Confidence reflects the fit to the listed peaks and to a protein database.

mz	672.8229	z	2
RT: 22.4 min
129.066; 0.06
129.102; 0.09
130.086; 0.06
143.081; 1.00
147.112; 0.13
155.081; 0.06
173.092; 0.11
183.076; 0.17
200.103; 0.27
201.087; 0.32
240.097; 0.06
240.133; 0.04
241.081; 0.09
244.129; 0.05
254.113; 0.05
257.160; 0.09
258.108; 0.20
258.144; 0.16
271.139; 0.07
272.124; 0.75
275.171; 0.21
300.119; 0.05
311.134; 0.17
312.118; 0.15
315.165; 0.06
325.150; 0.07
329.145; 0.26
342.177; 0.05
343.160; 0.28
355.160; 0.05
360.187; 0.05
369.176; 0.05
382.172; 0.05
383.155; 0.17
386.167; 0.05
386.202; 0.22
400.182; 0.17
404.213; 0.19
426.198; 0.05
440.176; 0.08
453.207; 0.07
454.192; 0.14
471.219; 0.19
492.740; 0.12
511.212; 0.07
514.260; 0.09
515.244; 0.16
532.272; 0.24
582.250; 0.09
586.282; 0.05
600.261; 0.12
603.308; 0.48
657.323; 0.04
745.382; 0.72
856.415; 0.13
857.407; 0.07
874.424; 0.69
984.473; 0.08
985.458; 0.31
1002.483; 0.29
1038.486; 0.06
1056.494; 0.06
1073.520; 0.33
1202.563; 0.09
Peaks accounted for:
| m/z | ion |
|---|---|
| 143.081 | b2 |
| 272.124 | b3 |
| 745.382 | y7 |
| 874.424 | y8 |
| 603.308 | y5 |
| 1073.520 | y10 |
| 201.087 | internal AE |
| 985.458 | y9-17 |
| 1002.483 | y9 |
| 343.160 | b4 |
| 200.103 | internal AQ |
| 329.145 | internal EAQ |
| 532.272 | y4 |
| 386.202 | y3-18 |
| 275.171 | y2 |
| 258.108 | internal QE |
| 471.219 | b5 |
| 404.213 | y3 |
| 311.134 | internal EAQ-18 |
| 400.182 | internal AEAQ |
| 183.076 | internal AE-18 |
| 258.144 | y2-17 |
| 515.244 | y4-17 |
| 454.192 | b5-17 |
| 856.415 | y8-18 |
| 147.112 | y1 |
| 600.261 | b6 |
| 492.740 | y9-18^2 |
| 173.092 | internal AE-28 |
| 514.260 | y4-18 |
| 257.160 | y2-18 |
| 582.250 | b6-18 |
| 129.102 | y1-18 |
| 1202.563 | y11 |
| 984.473 | y9-18 |
| 271.139 | internal AAQ |
| 325.150 | b4-18 |
| 453.207 | b5-18 |
| 130.086 | y1-17 |
| 240.097 | internal QE-18 |
| 1056.494 | y10-17 |
| 315.165 | a4 |
| 254.113 | b3-18 |
| 342.177 | internal AAAQ |
| 586.282 | y5-17 |
| 386.167 | internal QEQ |
| 244.129 | a3 |
| 657.323 | y6-17 |
First choice: AAEAQEAAAQEQK [very strong, 99%]
Calculated monoisotopic mass: 1343.6317 Da
Precursor error: -0.4 ppm
Backbone bonds with an ion: 10 of 12
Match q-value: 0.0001
Protein match: Uncharacterized protein (AXG93_773s1690, A0A176WA71)
Location: 252-264
Precursor neutral mass: 1343.631 Da
Stretches of unproven order: none

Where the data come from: Organism(s): Marchantia polymorpha. Protease: trypsin. Run on Orbitrap Exploris 480, fragmented with HCD.